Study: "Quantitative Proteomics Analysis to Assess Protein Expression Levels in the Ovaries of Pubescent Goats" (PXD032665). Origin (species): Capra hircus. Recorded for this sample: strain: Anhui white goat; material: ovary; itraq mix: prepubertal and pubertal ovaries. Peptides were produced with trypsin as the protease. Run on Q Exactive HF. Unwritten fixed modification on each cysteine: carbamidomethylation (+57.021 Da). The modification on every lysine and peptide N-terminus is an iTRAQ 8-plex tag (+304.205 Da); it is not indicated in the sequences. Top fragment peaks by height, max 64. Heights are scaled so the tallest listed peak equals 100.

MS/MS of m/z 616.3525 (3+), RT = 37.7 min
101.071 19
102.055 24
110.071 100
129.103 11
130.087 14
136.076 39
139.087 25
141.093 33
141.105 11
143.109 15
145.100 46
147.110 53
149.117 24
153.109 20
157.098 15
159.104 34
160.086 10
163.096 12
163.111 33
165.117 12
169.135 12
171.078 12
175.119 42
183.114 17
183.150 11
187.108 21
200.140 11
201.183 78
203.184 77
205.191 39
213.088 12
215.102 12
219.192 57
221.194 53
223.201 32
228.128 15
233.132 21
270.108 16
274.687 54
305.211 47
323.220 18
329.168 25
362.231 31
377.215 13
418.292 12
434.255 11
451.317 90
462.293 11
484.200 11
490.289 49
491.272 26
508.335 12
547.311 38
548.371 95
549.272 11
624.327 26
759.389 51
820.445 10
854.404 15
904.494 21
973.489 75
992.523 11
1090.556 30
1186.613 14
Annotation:
451.317,y1
548.371,y2
274.687,y2^2+
362.231,b1
490.289,b2
547.311,b3
759.389,b5
973.489,b7
462.293,a2
270.108,int GPD
101.071,immonium Q
305.211,cleaved tag
Match: GQGPDVDVNLPK [99%]
Mods: only the fixed ones
Theoretical neutral mass: 1846.0410 Da
Share of listed intensity explained: 30%
Precursor neutral mass: 1846.036 Da
Stretches of unproven order: P4-D5, V6-D7, V8-L10